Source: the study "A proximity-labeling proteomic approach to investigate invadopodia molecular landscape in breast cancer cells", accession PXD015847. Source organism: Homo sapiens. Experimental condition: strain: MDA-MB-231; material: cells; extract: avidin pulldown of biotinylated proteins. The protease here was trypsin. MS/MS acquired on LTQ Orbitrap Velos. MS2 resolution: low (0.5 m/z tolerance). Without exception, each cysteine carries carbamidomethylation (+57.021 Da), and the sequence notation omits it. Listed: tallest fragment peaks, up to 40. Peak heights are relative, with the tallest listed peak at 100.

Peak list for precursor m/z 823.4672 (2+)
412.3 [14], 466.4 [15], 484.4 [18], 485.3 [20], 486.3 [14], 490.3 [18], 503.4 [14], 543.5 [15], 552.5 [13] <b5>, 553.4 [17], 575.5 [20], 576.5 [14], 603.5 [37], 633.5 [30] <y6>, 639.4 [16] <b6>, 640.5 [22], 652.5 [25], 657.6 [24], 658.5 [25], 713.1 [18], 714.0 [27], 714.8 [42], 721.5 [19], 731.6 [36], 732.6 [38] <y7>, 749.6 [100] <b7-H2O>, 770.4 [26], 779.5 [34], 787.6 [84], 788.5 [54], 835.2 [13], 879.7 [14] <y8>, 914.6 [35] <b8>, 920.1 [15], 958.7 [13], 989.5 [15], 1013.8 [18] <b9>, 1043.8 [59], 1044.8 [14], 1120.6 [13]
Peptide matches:
1. [Formyl]-LALLLSQFVGSQSVR (long shot, 35%)
Precursor neutral mass: 1644.920 Da